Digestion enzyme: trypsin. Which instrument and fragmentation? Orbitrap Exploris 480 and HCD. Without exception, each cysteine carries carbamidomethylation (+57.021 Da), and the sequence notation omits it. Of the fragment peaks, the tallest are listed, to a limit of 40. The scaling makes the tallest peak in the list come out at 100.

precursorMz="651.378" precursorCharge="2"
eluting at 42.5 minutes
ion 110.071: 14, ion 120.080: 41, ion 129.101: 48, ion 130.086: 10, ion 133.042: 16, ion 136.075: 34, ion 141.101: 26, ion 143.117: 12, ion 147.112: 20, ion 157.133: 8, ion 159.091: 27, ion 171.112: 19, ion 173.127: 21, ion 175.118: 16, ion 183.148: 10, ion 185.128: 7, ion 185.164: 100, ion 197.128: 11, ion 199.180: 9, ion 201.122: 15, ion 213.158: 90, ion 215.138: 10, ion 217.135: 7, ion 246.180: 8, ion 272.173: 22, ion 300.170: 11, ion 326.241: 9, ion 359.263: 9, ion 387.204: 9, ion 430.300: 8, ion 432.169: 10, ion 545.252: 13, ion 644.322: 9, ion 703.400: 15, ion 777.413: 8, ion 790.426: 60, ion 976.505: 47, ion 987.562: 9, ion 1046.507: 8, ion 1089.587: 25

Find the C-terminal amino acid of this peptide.
Lysine, symbol K.

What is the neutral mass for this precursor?
1300.741 Da, calculated as (m/z − 1.00728) × 2.

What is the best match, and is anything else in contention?
LVLWSSDAALVK - 0.99

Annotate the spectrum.
y1-H2O+ 129.101, y1-NH3+ 130.086, y1+ 147.112, internal AL-CO 157.133, Imm-W 159.091, internal AL 185.128, a2+ 185.164, b2+ 213.158, y2+ 246.180, y6-NH3++ 300.170, b3+ 326.241, y3+ 359.263, y8-NH3++ 387.204, y4+ 430.300, y7+ 703.400, y8+ 790.426, y9+ 976.505, y10+ 1089.587